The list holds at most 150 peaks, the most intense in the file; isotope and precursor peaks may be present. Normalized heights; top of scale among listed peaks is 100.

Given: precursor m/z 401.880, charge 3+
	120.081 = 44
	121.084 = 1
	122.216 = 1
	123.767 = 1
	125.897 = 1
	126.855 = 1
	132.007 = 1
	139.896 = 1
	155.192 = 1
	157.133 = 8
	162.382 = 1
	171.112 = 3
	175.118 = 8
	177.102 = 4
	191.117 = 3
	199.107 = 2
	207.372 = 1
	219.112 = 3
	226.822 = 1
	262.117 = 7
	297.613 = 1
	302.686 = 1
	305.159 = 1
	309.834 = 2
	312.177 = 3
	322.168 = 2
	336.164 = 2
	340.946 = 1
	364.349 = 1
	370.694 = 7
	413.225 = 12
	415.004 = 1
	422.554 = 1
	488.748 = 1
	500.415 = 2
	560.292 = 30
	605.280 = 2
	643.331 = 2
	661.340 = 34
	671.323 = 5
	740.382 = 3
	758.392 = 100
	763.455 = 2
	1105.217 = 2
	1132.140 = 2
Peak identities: 175.118 -> y1 +R, 312.177 -> y2 +H, 413.225 -> y3 +T, 560.292 -> y4 +F, 661.340 -> y5 +T, 758.392 -> y6 +P, 262.117 -> b3 +GGF, 643.331 -> y5-H2O, 322.168 -> y5-H2O++, 740.382 -> y6-H2O, 370.694 -> y6-H2O++, 171.112 -> internal PT-CO, 191.117 -> internal FA-CO, 199.107 -> internal PT, 219.112 -> internal FA, 120.081 -> imm(F), 121.084 -> imm(F) M+1
Sequences that fit:
* GGFALPTFTHR (0.99)
Formula: C56H82N16O14 | Matched intensity: 85% | Backbone bonds with an ion: 7 of 10 | Residues the ladder does not order: G1-F3, A4-L5

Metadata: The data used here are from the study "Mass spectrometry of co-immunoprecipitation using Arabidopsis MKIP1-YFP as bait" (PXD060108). In terms of species, the sample is from Arabidopsis thaliana. The sample: strain: Col-0; extract: anti-YFP co-immunoprecipitate. The proteins underwent trypsin digestion. Data acquired on Q Exactive. The software merged each recognised isotope cluster into one peak at charge 1.